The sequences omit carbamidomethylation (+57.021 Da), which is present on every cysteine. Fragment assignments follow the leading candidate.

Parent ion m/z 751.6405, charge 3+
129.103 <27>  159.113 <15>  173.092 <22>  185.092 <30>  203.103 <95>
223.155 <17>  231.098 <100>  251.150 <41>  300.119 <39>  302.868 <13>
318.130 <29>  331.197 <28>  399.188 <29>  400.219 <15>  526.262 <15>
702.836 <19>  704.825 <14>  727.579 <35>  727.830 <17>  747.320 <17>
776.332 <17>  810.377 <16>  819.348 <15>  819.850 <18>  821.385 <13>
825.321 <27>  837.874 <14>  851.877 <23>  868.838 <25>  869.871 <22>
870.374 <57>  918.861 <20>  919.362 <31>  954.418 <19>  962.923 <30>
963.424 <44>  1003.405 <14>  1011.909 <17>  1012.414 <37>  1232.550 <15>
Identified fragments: 331.20: y3 +PSK | 810.38: y7 | 918.86: y17++ | 1011.91: y19++ +SV | 231.10: b2 +TE | 318.13: b3 +S | 129.10: y1-H2O | 400.22: y4-H3PO4 | 747.32: y14-H3PO4++ | 819.35: y16-H3PO4++ | 869.87: y17-H3PO4++ | 962.92: y19-H3PO4++ | 1003.41: y19-NH3++ | 300.12: b3-H2O | 399.19: b4-H2O | 203.10: a2 | 185.09: internal SP | 819.85: y16-H3PO4++ iso1 | 919.36: y17++ iso1 | 963.42: y19-H3PO4++ iso1 | 1012.41: y19++ iso1
Assignment: TESVTSGPM(+15.99)S(+79.97)PEGSPSKS(+79.97)PSK
ID confidence: 65%
Close rivals: TESVTSGPM(+15.99)SPEGS(+79.97)PSKS(+79.97)PSK (prob. 20%)
Protein's organism: Homo sapiens; Observed mass: 2251.900 Da

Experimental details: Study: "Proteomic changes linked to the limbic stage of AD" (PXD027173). The sample was sourced from Homo sapiens. Recorded for this sample: material: brain tissue, entorhinal cortex; clinical group: Alzheimer's disease (Braak stage III-IV); extract: Fe(III)-IMAC phosphopeptide enrichment. Digestion protease: trypsin. Instrument: Q Exactive HF, HCD.